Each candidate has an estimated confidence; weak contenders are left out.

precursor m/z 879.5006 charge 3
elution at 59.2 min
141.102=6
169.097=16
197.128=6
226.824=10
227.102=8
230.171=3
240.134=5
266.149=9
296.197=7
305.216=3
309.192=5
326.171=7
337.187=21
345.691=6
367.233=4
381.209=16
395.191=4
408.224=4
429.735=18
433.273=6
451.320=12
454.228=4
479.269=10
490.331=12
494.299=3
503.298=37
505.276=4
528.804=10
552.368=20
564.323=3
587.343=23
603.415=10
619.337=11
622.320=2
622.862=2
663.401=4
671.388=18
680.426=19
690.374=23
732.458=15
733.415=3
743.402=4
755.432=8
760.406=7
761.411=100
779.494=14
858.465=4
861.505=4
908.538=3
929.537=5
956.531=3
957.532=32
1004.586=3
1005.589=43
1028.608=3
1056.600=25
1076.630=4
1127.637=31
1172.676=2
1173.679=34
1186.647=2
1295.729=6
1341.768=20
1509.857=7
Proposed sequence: [TMTpro]-QGEAAPVVAPAPAPAPEVQTK[TMTpro]
Probability: 0.99
Modifications: a TMTpro tag on the N-terminus and a TMTpro tag on K21
Elemental formula: C106[13C]14H196N26[15N]4O35
Calculated monoisotopic mass: 2635.4830 Da
Precursor error: -1.2 ppm
Share of listed intensity explained: 81%
Bonds covered: 18 of 20
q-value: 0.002
Observed mass: 2635.480 Da
Residues whose order the peaks leave open: G2-E3, P10-A11
Assignments: 451.320 y1, 552.368 y2, 680.426 y3, 779.494 y4, 908.538 y5, 1005.589 y6, 503.298 y6^2, 1076.630 y7, 1173.679 y8, 587.343 y8^2, 622.862 y9^2, 1341.768 y10, 671.388 y10^2, 1509.857 y12, 755.432 y12^2, 433.273 b1, 619.337 b3, 690.374 b4, 761.411 b5, 858.465 b6, 957.532 b7, 1056.600 b8, 1127.637 b9, 1295.729 b11, 663.401 y3-NH3, 929.537 y16-H2O^2, 743.402 b5-H2O, 733.415 a5, 1028.608 a8, 141.102 AP-CO internal, 169.097 AP internal, 197.128 PV internal, 227.102 PE internal, 240.134 AAP internal, 266.149 PAP internal, 296.197 PVV internal, 326.171 PEV internal, 337.187 APAP internal, 367.233 APVV internal, 395.191 PAPE internal, 454.228 PEVQ internal, 505.276 PAPAPA internal, 622.320 PAPEVQ internal, 305.216 tag ion

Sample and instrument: Enzyme used for proteolysis: trypsin. Acquisition instrument: Orbitrap Fusion Lumos.